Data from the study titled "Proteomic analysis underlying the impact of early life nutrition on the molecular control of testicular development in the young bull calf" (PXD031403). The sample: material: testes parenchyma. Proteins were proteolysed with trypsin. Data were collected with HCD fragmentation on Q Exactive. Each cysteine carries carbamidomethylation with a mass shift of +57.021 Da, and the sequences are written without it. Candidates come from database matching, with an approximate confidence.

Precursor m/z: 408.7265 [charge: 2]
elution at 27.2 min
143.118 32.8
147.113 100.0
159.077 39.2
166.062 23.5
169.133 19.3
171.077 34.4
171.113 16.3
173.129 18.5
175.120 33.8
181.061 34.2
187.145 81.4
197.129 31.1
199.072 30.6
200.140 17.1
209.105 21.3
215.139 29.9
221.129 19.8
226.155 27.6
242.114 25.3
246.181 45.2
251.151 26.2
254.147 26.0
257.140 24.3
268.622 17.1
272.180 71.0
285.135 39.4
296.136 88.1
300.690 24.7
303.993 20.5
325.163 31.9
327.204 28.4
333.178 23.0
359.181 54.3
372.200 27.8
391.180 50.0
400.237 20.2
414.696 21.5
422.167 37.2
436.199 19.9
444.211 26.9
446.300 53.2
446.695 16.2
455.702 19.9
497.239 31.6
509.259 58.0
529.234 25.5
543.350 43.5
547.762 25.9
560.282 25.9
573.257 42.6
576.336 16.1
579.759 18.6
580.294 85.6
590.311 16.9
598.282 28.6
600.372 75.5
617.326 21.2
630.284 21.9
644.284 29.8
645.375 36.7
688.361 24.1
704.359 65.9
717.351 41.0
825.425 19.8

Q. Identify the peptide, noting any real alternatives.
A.
  ESGPSLVK, probability 0.98

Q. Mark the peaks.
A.
m/z 147.113: y1+
m/z 199.072: b2-H2O+
m/z 215.139: y4-NH3++
m/z 242.114: internal SGP
m/z 246.181: y2+
m/z 272.180: y5++
m/z 300.690: y6++
m/z 446.300: y4+
m/z 543.350: y5+
m/z 600.372: y6+

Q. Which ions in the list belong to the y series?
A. y1, y2, y4, y5 and y6.

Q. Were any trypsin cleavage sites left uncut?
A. No missed cleavages.